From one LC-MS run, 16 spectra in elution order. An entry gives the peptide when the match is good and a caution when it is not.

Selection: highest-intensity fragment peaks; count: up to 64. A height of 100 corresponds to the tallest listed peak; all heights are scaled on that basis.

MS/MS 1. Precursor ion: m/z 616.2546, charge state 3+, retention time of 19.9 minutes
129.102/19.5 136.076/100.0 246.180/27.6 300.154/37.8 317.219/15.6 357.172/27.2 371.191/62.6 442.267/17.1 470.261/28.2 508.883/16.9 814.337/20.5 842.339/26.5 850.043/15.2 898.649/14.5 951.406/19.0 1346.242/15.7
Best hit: YGGEC(+57.02)SLEHNTC(+57.02)TYR
ID confidence: tentative
What each peak is:
- imm. Y, 136.08
- y6, 814.34
- y14²⁺, 842.34
- y7, 951.41

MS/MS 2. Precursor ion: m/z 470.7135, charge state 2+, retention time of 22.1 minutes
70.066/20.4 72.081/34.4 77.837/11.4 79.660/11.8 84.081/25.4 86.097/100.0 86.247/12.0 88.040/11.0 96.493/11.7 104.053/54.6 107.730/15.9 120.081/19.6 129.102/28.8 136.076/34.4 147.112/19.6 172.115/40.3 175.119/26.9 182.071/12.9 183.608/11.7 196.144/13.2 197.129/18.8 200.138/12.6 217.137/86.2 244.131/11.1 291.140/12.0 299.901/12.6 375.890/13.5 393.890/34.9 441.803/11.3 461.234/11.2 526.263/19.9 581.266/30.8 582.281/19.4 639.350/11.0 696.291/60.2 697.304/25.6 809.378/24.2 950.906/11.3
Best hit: MLDYNER
ID confidence: fair
What each peak is:
- imm. L/I, 86.10
- imm. D, 88.04
- imm. M, 104.05
- imm. Y, 136.08
- y1, 175.12
- a2, 217.14
- y4²⁺, 291.14
- y4, 581.27
- y5, 696.29
- y6, 809.38

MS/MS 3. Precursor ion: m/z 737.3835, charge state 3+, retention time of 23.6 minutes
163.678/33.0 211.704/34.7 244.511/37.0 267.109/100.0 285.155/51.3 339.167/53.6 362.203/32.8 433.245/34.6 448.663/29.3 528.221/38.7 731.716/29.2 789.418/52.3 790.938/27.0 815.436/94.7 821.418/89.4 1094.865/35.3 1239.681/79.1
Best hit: QGVAAAAPM(+15.99)GTPGAAKPGAISSQR
ID confidence: tentative
What each peak is:
- b3, 285.16
- b4-NH3, 339.17
- prec-NH3³⁺, 731.72
- y17-CH4SO²⁺, 789.42
- y8, 815.44
- y17²⁺, 821.42
- y13, 1239.68

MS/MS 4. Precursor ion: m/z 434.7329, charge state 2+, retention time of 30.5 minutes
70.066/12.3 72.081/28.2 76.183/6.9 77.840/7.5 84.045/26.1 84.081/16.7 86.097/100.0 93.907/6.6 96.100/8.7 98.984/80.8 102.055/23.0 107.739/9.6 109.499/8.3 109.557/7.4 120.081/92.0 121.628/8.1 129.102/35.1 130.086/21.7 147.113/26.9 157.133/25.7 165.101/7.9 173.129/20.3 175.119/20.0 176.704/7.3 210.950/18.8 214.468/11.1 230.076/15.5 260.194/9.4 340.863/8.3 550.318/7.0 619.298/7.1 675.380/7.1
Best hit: not identified

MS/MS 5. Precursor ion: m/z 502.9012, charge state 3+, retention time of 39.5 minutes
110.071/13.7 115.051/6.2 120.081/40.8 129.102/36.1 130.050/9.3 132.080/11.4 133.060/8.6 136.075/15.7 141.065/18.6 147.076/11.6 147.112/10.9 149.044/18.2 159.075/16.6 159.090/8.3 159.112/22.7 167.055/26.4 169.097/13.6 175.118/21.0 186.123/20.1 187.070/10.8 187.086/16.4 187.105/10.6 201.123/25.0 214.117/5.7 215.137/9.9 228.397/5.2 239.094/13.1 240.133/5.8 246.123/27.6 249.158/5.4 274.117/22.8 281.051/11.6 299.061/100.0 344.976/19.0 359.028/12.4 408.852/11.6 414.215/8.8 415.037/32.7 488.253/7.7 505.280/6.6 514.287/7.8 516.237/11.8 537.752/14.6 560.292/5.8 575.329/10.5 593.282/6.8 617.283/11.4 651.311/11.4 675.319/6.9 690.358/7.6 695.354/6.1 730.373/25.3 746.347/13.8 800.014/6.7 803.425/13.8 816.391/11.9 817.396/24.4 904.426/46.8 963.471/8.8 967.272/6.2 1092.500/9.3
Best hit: ADDIEC(+57.02)LDWNKK
ID confidence: good
Formula: C64H99N17O23S
Explained intensity: 15%
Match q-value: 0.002
Species: Aspergillus brasiliensis
What each peak is:
- y1-H2O, 129.10
- y1, 147.11
- a2, 159.08
- imm. W, 159.09
- b2, 187.07
- y8-H2O²⁺, 537.75
- y4, 575.33
- y5, 690.36
- y6, 803.43
- y7, 963.47
- y8, 1092.50

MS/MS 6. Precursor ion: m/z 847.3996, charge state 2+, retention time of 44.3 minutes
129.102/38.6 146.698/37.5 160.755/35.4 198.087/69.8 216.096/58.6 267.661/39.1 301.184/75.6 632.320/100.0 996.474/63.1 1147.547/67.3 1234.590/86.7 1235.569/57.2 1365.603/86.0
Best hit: GTGLMSGNNMVAEGVEK
ID confidence: good
Formula: C68H116N20O26S2
Explained intensity: 43%
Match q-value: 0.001
Species: Aspergillus brasiliensis
What each peak is:
- y1-H2O, 129.10
- b3-H2O, 198.09
- b3, 216.10
- y6, 632.32
- y13, 1365.60

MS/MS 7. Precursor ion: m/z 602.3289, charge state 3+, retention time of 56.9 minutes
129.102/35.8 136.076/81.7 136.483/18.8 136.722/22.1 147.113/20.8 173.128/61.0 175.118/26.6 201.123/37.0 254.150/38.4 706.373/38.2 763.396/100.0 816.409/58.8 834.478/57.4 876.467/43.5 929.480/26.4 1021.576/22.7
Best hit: SLDKGSVELLGPYGLEK
ID confidence: good
Formula: C81H133N19O27
Explained intensity: 73%
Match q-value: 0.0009
Species: Aspergillus brasiliensis
What each peak is:
- y1-H2O, 129.10
- imm. Y, 136.08
- y1, 147.11
- a2, 173.13
- b2, 201.12
- y6, 706.37
- y7, 763.40
- b8, 816.41
- y8, 876.47
- b9, 929.48

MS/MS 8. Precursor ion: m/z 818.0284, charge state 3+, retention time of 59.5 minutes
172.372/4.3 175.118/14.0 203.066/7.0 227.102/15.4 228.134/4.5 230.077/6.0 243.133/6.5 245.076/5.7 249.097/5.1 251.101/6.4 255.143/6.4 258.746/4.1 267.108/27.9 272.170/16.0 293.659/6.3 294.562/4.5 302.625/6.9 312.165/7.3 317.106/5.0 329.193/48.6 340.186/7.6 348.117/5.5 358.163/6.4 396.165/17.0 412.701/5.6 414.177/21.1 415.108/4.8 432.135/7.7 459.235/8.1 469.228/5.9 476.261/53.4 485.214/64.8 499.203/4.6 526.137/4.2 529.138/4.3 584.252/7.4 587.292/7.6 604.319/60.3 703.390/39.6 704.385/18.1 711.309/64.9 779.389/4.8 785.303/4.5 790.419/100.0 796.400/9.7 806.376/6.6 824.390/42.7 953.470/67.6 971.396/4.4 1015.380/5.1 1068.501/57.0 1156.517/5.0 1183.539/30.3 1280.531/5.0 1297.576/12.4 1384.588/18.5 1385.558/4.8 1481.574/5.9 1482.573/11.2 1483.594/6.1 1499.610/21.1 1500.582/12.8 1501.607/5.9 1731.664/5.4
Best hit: none found

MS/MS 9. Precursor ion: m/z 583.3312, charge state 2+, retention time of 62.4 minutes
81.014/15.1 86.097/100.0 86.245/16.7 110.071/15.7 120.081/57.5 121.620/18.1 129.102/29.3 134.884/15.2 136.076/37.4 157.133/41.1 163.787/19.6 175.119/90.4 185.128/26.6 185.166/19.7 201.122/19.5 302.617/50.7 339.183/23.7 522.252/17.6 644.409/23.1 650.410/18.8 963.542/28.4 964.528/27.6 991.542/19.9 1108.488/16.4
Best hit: unidentified

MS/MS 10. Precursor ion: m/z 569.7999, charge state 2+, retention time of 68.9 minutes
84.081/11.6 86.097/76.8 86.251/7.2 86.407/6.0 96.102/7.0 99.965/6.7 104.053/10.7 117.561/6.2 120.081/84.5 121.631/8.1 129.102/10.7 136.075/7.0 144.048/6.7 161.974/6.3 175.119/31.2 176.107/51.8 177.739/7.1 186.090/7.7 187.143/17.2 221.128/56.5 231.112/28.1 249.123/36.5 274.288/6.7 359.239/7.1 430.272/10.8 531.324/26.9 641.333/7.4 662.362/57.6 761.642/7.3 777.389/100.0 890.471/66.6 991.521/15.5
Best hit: FTIDMTALAR
ID confidence: firm
Formula: C50H83N13O15S
Explained intensity: 76%
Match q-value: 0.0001
Species: Aspergillus brasiliensis
What each peak is:
- imm. L/I, 86.10
- imm. M, 104.05
- imm. F, 120.08
- y1, 175.12
- a2, 221.13
- b2-H2O, 231.11
- b2, 249.12
- y3, 359.24
- y4, 430.27
- y5, 531.32
- y6, 662.36
- y7, 777.39
- y8, 890.47
- y9, 991.52

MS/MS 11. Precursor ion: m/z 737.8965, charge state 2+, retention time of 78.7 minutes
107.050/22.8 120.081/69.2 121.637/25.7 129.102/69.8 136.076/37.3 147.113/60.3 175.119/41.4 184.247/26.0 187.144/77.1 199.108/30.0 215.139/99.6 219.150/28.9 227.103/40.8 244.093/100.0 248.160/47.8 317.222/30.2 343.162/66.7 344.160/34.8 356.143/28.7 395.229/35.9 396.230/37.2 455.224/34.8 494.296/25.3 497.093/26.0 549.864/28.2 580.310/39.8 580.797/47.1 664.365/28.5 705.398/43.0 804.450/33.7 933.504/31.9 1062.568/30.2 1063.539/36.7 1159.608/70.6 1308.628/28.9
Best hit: TLTPEEVSAMVLGK
ID confidence: firm
Formula: C64H111N15O22S
Explained intensity: 43%
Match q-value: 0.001
Species: Aspergillus brasiliensis
What each peak is:
- y1-H2O, 129.10
- y1, 147.11
- a2, 187.14
- b2, 215.14
- y3, 317.22
- int(PEE), 356.14
- b4-H2O, 395.23
- y11²⁺, 580.31
- y7, 705.40
- y8, 804.45
- y9, 933.50
- y10, 1062.57
- y11, 1159.61

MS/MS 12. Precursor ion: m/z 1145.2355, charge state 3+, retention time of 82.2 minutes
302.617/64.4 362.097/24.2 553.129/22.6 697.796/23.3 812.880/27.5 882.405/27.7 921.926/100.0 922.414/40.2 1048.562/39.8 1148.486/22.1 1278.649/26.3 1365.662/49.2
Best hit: RGETHMAVSMLQEATAEILSTETSATQLSAAAK
ID confidence: tentative
What each peak is:
- b15-H2O²⁺, 812.88
- b17²⁺, 921.93
- y11, 1048.56
- y13, 1278.65
- y14, 1365.66

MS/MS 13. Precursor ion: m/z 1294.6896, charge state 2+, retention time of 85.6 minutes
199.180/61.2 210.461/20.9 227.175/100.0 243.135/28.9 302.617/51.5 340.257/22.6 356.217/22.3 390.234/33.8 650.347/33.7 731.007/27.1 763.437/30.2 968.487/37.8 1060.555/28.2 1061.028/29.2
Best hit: IILEPSPFSDNGSLQNLLM(+15.99)LTAAK
ID confidence: good
Formula: C115H190N28O37S
Explained intensity: 76%
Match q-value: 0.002
Species: Aspergillus brasiliensis
What each peak is:
- a2, 199.18
- b2, 227.18
- int(LE), 243.14
- b3, 340.26
- int(ILE), 356.22
- y4, 390.23
- y6, 650.35
- y7, 763.44
- y18²⁺, 968.49
- y20²⁺, 1060.56

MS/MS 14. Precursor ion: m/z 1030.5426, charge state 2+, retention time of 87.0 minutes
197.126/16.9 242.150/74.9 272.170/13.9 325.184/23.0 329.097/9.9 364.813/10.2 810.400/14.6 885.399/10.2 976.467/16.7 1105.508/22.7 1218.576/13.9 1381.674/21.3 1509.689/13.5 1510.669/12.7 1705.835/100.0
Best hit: GAIIPVQYLEDAEEFLPR
ID confidence: good
Formula: C95H146N22O29
Explained intensity: 72%
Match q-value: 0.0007
Species: Aspergillus brasiliensis
What each peak is:
- int(PV), 197.13
- b3, 242.15
- y2, 272.17
- int(PVQ), 325.18
- y8, 976.47
- y9, 1105.51
- y14, 1705.84

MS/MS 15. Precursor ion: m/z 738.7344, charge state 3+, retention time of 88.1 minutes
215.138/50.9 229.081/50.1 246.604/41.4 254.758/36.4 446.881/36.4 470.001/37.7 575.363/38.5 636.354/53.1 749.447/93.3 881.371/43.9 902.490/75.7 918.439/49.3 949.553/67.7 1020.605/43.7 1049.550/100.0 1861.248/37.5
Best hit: QLILDGDYYLATVLSSTLTK
ID confidence: good
Formula: C101H164N22O33
Explained intensity: 36%
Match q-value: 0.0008
Species: Aspergillus brasiliensis
What each peak is:
- y6, 636.35
- y7, 749.45
- b8, 918.44
- y9, 949.55
- y10, 1020.61

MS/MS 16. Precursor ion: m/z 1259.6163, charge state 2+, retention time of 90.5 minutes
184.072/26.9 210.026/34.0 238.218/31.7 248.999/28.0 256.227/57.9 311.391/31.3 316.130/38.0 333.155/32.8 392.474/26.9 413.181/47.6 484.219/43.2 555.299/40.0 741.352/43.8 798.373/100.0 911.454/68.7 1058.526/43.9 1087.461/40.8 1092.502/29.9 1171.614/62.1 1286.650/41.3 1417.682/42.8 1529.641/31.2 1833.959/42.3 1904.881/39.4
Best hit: QGFPAITDTGIMDIFLGGEGFGFK
ID confidence: good
Formula: C117H172N26O34S
Explained intensity: 63%
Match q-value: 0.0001
Species: Aspergillus brasiliensis
What each peak is:
- b3-NH3, 316.13
- b3, 333.16
- b4-NH3, 413.18
- b5-NH3, 484.22
- y5, 555.30
- y7, 741.35
- y8, 798.37
- y9, 911.45
- y10, 1058.53
- y11, 1171.61
- y12, 1286.65
- y13, 1417.68
- y18, 1904.88

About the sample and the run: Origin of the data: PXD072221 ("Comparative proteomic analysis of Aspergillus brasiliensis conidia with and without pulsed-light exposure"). Taxon: Aspergillus brasiliensis CBS 101740. Proteins were digested with trypsin. Instrument of acquisition: Q Exactive HF.